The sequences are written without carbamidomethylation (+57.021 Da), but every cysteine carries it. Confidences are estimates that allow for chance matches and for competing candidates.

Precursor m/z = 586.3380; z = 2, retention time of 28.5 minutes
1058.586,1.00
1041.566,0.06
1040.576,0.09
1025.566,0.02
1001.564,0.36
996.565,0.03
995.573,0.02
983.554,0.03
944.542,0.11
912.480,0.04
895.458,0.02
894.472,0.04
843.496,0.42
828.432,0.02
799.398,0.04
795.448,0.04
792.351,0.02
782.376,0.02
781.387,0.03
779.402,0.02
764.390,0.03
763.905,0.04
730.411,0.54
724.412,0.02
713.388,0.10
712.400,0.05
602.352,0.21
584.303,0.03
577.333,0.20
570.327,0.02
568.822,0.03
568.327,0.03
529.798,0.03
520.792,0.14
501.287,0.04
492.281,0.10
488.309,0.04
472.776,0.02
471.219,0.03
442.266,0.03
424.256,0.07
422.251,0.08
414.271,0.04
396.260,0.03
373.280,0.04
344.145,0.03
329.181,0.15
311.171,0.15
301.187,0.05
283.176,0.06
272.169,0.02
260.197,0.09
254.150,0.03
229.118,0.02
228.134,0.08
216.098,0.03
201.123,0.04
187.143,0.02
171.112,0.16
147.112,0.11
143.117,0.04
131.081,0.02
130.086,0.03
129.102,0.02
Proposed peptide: IGGTIQNDILK - 0.50 or LGGTLQNDILK - 0.50
The I/L forms fit the peaks equally well.
Peaks accounted for, assuming the first: y10+ (1058.586) | y6+ (730.411) | y7+ (843.496) | y9+ (1001.564) | y5+ (602.352) | precursor-H2O++ (577.333) | b2+ (171.112) | b4-H2O+ (311.171) | b4+ (329.181) | y10-H2O++ (520.792) | y1+ (147.112) | y8+ (944.542) | y9-H2O++ (492.281) | y6-NH3+ (713.388) | y10-H2O+ (1040.576) | y2+ (260.197) | y7++ (422.251) | b3+ (228.134) | b5-H2O+ (424.256) | y10-NH3+ (1041.566) | a4+ (301.187) | y6-H2O+ (712.400) | int DI-CO (201.123) | b8+ (799.398) | b9-H2O+ (894.472) | a2+ (143.117) | y4+ (488.309) | y3+ (373.280) | b9+ (912.480) | a5+ (414.271) | y9++ (501.287) | y10++ (529.798) | int GGT (216.098) | b8-H2O+ (781.387) | b5+ (442.266) | int IQND (471.219) | y1-NH3+ (130.086) | y9-H2O+ (983.554) | b8-NH3+ (782.376) | int DI (229.118) | y8++ (472.776) | b9-NH3+ (895.458) | b10+ (1025.566) | y1-H2O+ (129.102) | b6+ (570.327)

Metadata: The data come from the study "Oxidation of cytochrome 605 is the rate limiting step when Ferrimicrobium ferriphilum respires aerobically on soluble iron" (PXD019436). Material from Ferrimicrobium acidiphilum DSM 19497 was analysed. Recorded for this sample: strain: DSM 19497; material: cells. Proteins were subjected to digestion with trypsin. Fragment spectra were generated by HCD and measured on Orbitrap Fusion.